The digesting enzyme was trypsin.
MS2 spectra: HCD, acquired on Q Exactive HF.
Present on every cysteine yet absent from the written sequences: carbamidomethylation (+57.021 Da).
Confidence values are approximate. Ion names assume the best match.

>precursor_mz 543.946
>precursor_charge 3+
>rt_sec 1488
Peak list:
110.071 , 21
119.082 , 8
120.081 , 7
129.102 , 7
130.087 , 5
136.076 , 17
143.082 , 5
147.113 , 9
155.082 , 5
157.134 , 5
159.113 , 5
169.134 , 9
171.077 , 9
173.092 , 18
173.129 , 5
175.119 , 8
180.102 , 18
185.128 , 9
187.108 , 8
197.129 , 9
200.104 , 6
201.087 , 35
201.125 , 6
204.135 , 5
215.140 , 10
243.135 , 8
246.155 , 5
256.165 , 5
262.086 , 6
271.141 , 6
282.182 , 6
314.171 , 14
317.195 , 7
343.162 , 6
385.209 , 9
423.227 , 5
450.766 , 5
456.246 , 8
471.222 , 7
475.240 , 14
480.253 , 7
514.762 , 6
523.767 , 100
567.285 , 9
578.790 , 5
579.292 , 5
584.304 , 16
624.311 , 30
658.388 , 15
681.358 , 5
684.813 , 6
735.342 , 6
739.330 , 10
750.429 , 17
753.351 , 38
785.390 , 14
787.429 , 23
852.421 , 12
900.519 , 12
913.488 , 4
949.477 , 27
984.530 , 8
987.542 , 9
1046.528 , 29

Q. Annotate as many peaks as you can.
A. 136.076: Y immonium | 143.082: int. AA | 157.134: int. IA-CO | 169.134: int. PV-CO | 173.092: a2 | 175.119: y1 | 185.128: int. IA | 197.129: int. PV | 200.104: int. AQ | 201.087: b2 | 215.140: int. EI-CO | 243.135: int. EI | 246.155: y2 | 256.165: int. IAA | 271.141: int. AAQ | 314.171: b3 | 317.195: y3 | 385.209: b4 | 423.227: int. PPVE | 456.246: b5 | 475.240: y9^2 | 480.253: y4 | 514.762: y10-H2O^2 | 523.767: y10^2 | 567.285: y5 | 578.790: y11-H2O^2 | 579.292: y11-H2O^2+i | 584.304: b6 | 624.311: y6 | 681.358: b7 | 735.342: y7-H2O | 753.351: y7 | 852.421: y8 | 949.477: y9 | 1046.528: y10

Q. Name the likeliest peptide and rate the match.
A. AEIAAQPPVEGSYAAR
Estimated confidence: very strong
Looks chimeric with: VSIEGNIAVGK (2+, m/z 543.81): 147.113: y1 | 187.108: b2 | 204.135: y2 | 658.388: y7 | 787.429: y8 | 900.519: y9 | 987.542: y10